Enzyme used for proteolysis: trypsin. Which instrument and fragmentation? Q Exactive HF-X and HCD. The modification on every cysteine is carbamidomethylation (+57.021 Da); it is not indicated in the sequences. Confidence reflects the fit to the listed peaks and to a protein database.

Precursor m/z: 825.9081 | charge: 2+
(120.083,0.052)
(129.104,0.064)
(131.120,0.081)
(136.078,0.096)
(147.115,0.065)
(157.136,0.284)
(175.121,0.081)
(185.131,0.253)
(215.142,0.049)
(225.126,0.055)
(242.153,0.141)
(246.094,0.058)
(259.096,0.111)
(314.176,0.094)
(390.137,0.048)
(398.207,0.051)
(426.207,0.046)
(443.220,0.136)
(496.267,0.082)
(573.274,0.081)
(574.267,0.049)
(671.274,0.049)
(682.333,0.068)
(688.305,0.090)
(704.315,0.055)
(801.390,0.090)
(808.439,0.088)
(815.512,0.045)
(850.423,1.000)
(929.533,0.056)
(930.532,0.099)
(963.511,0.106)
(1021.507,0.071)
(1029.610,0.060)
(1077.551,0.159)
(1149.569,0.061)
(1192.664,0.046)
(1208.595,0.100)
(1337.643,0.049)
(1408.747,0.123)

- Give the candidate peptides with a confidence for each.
  AIEEMNIPAGEAFMK
Estimated confidence: 0.99

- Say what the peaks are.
  120.08: imm(F), 129.10: y1-H2O+, 147.12: y1+, 157.14: a2+, 185.13: b2+, 246.09: internal-MN, 259.10: internal-EE, 314.18: b3+, 390.14: internal-EEM, 426.21: internal-PAGEA, 443.22: b4+, 496.27: y4+, 573.27: internal-PAGEAF, 574.27: b5+, 671.27: b6-NH3+, 682.33: y6+, 688.31: b6+, 801.39: b7+, 850.42: y8+, 963.51: y9+, 1077.55: y10+, 1208.60: y11+, 1337.64: y12+

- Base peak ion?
  The peak at m/z 850.423 is y8+: the last 8 residues (PAGEAFMK), charge 1+.

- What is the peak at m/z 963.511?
  The peak at m/z 963.511 is y9+: the last 9 residues (IPAGEAFMK), charge 1+.

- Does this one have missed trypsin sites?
  Zero missed sites.

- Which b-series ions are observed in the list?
  b2, b3, b4, b5, b6 and b7.